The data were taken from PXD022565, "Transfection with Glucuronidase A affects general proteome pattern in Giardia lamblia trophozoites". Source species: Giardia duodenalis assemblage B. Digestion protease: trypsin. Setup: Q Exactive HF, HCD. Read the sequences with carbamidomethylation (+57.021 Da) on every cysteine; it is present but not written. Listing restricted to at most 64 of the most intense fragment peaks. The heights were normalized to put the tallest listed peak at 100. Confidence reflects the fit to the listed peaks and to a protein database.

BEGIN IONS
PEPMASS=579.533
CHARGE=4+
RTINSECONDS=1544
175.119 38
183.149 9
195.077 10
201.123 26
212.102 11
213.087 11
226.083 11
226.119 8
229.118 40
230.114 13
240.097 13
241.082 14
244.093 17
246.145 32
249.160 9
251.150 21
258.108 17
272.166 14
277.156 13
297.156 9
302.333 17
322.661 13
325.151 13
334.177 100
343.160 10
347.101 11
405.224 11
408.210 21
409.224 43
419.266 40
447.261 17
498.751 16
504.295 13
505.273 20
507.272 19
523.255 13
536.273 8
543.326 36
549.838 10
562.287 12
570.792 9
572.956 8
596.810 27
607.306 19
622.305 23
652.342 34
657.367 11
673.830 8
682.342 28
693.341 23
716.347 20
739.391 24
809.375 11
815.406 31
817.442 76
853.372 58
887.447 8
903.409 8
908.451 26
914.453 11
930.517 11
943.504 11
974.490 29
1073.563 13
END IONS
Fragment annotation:
ion	m/z
y_4	408.210
y_5 +V	507.272
y_6 +D	622.305
y_7 +A	693.341
y_8 +C	853.372
b_9 2+	498.751
b_11 2+ +PV	596.810
b_13 2+ +NG	682.342
b_13-NH3 2+	673.830
Hits:
- CKTELVGHAPVNGVCADVSSSK: 90%
Molecular formula: C95H159N29O34S2
Calculated mass: 2314.1046 Da
Bond coverage: 8 of 21
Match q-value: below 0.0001
Observed mass: 2314.103 Da
Residues whose order the peaks leave open: C1-A9, P10-V11, N12-G13, S19-K22